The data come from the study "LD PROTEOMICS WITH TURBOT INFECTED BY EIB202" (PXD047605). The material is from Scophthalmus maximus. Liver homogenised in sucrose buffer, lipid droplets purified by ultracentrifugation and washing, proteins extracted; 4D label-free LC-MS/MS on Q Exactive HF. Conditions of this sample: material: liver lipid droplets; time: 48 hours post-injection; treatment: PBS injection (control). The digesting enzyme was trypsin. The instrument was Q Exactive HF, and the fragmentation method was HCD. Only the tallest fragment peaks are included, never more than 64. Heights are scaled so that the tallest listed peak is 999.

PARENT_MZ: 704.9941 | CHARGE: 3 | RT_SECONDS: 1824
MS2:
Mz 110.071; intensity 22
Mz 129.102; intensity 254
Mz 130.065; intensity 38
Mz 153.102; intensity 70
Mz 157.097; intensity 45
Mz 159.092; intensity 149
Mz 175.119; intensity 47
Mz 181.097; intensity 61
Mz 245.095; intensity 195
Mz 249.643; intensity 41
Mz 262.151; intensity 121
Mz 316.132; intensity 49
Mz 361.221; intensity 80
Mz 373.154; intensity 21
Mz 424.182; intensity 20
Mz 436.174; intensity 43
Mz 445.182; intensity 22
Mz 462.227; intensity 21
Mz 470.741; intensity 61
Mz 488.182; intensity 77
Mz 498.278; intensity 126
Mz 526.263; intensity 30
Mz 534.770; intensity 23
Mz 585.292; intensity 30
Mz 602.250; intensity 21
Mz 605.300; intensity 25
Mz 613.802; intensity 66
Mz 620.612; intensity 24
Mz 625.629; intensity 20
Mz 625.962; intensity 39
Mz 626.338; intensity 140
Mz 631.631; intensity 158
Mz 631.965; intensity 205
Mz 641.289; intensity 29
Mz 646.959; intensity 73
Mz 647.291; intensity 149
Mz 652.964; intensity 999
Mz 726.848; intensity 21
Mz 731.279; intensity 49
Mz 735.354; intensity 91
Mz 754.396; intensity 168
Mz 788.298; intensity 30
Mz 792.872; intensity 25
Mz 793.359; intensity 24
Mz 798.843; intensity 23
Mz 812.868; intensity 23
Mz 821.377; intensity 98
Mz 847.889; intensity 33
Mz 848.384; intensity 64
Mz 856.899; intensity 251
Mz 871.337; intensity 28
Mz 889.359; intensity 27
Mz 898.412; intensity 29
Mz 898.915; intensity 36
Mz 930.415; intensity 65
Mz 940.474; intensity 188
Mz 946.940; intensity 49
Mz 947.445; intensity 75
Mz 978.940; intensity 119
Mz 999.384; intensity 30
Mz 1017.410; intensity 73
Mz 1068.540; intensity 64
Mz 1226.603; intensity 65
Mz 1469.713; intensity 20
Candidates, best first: {"GVPM(ox)AGDGWGTQWQQHVSR": "99%"}
Precursor error: +0.4 ppm
Cleavages seen: 16 of 18
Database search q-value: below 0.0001
Precursor neutral mass: 2111.960 Da
Residues whose order the peaks leave open: G1-V2, G8-W9
Explained peaks:
652.964 → y17^3
129.102 → a2
856.899 → y15^2
245.095 → int PM(ox)
940.474 → y7
754.396 → y6
159.092 → immonium W
626.338 → y5
498.278 → y4
262.151 → y2
978.940 → y17^2
821.377 → y14^2
735.354 → y12^2
361.221 → y3
488.182 → int PM(ox)AGD
947.445 → y17-CH4SO^2 13C
613.802 → y10^2
930.415 → y16^2
1226.603 → y10
848.384 → y15-NH3^2
1068.540 → y8
470.741 → y7^2
316.132 → int PM(ox)A
946.940 → y17-CH4SO^2
175.119 → y1
157.097 → b2
249.643 → y4^2
898.915 → y16-CH4SO^2 13C
847.889 → y15-H2O^2
585.292 → y9^2
898.412 → y16-CH4SO^2
792.872 → y13^2
620.612 → y16^3
812.868 → y14-NH3^2
534.770 → y8^2
110.071 → immonium H
462.227 → y7-NH3^2
726.848 → y12-NH3^2
373.154 → int PM(ox)AG
1469.713 → y12